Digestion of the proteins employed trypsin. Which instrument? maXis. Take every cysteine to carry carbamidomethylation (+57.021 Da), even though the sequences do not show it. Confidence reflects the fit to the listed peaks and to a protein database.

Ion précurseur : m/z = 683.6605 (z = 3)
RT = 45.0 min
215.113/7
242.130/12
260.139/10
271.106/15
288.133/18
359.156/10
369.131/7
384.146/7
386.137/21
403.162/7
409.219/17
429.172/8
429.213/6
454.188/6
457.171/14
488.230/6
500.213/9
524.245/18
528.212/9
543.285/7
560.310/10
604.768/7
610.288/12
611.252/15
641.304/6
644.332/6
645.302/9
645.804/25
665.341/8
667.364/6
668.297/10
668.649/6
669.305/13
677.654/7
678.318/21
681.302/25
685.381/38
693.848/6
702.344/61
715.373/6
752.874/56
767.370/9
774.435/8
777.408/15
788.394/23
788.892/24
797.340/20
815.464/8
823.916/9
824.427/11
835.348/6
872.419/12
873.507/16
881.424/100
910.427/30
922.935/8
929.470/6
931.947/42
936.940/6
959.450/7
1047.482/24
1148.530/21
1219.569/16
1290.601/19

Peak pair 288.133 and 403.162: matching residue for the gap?
Observed 115.029, residue mass 115.027, matched to aspartate (D).

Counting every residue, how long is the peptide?
Peptide length = 19 residues.

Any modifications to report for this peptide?
Negative.

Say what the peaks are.
409.22 = y3 +YAR; 524.25 = y4 +D; 668.30 = y6 +GS; 797.34 = y7 +E; 910.43 = y8 +L; 1047.48 = y9 +H; 1148.53 = y10 +T; 1219.57 = y11 +A; 610.29 = y11(2+); 1290.60 = y12 +A; 645.80 = y12(2+); 702.34 = y13(2+) +L; 752.87 = y14(2+) +T; 788.39 = y15(2+) +A; 823.92 = y16(2+) +A; 881.42 = y17(2+) +D; 931.95 = y18(2+) +T; 288.13 = b2 +WT; 403.16 = b3 +D; 872.42 = y17-H2O(2+); 922.94 = y18-H2O(2+); 260.14 = a2; 677.65 = precursor-H2O(3+); 359.16 = internal-TDAA; 788.89 = y15(2+)+i

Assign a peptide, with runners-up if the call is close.
WTDAATLAATHLEGSDYAR 0.99

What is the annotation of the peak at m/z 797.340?
That peak, m/z 797.340, is y7: the last 7 residues (EGSDYAR), charge 1+.

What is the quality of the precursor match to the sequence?
The error is -0.1 ppm relative to the theoretical m/z of 683.6606.

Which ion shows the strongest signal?
The ion y17(2+) accounts for m/z 881.424: the last 17 residues (DAATLAATHLEGSDYAR), charge 2+.